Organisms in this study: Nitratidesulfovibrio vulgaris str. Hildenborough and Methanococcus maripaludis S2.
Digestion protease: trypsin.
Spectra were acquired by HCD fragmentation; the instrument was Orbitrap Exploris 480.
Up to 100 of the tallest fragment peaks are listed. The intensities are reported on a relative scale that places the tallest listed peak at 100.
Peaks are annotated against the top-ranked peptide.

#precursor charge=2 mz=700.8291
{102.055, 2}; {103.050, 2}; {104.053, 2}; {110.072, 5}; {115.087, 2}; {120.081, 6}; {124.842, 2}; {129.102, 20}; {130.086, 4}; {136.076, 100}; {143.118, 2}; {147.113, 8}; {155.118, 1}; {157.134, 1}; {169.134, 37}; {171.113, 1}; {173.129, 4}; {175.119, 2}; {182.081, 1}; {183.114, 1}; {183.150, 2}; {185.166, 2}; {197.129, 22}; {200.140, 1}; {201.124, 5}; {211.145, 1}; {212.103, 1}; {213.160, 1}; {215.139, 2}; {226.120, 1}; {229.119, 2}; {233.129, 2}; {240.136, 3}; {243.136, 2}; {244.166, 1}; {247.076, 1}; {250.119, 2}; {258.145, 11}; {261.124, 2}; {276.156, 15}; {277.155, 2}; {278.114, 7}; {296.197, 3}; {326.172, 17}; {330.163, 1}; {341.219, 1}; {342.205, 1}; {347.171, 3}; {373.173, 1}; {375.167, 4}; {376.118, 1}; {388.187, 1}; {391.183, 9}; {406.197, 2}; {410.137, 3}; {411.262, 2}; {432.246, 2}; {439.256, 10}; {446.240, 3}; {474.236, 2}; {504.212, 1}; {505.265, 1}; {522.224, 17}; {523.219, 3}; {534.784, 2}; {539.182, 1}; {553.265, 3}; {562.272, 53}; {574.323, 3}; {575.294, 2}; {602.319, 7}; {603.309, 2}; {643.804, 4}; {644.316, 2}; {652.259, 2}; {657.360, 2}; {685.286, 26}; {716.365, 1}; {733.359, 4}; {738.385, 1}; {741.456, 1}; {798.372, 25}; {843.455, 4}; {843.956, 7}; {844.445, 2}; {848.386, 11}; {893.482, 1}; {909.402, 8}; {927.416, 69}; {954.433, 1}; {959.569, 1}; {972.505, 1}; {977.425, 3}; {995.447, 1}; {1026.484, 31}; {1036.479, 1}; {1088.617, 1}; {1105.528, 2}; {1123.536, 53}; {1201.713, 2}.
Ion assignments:
ion	m/z
y1 +K	147.113
y2 +E	276.156
y3 +D	391.183
y4 +M	522.224
y5 +Y	685.286
y6 +L	798.372
y7 +E	927.416
y8 +V	1026.484
y9 +P	1123.536
y9(2+)	562.272
y10(2+) +Y	643.804
b3 +GGY	278.114
b4 +P	375.167
b5 +V	474.236
b7 +EL	716.365
y1-H2O	129.102
y1-NH3	130.086
y2-H2O	258.145
y3-H2O	373.173
y4-H2O	504.212
y7-H2O	909.402
y9-H2O	1105.528
y9-H2O(2+)	553.265
a3	250.119
a4	347.171
a5	446.240
internal PV-CO	169.134
internal PV	197.129
internal VE-CO	201.124
internal EL-CO	215.139
internal VE	229.119
internal YP-CO	233.129
internal EL	243.136
internal MD	247.076
internal YP	261.124
internal LY	277.155
internal PVE	326.172
internal VEL	342.205
internal MDE	376.118
internal ELY-H2O	388.187
internal ELY	406.197
internal YMD	410.137
internal PVEL	439.256
internal VELY	505.265
internal LYMD	523.219
internal YMDE	539.182
internal PVELY	602.319
internal PVELYM	733.359
immonium E	102.055
immonium M	104.053
immonium Y	136.076
What it could be:
1) GGYPVELYMDEK [very strong, 99%]
Chemical formula: C63H93N13O21S
Calculated mass: 1399.6330 Da
Protein match: Protein-export membrane protein SecD (secD, Q6LX30)
Protein positions: 155-166
Precursor neutral mass: 1399.644 Da
Order not fixed by the main ion series: none